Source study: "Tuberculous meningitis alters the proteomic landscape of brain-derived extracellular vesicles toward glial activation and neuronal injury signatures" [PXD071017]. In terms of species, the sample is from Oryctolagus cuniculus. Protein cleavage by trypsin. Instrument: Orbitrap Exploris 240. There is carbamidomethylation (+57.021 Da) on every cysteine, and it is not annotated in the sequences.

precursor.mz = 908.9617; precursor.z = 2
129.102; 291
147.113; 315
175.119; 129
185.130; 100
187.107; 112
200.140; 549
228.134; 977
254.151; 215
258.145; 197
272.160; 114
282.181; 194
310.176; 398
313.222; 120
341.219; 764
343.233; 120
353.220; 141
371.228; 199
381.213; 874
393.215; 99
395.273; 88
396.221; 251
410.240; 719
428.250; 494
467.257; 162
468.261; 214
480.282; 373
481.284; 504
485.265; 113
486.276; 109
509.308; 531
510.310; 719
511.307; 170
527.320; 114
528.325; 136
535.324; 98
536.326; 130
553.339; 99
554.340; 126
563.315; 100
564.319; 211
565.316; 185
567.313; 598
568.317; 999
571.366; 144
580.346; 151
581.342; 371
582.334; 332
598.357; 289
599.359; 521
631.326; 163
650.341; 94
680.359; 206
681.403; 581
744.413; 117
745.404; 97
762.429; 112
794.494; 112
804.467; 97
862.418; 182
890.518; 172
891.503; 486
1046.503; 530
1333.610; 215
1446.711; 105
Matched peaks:
129.102: y1-H2O
147.113: y1
185.130: b2
254.151: b3-H2O
272.160: b3
343.233: a4
353.220: b4-H2O
371.228: b4
563.315: y5
650.341: y6
862.418: y8
1046.503: y10
1333.610: y13
1446.711: y14
Peptide call: LASVLGTEPSPDSEVTSK, high, 90%
Mass error: -0.7 ppm
Intensity explained: 15%
Organism: Oryctolagus cuniculus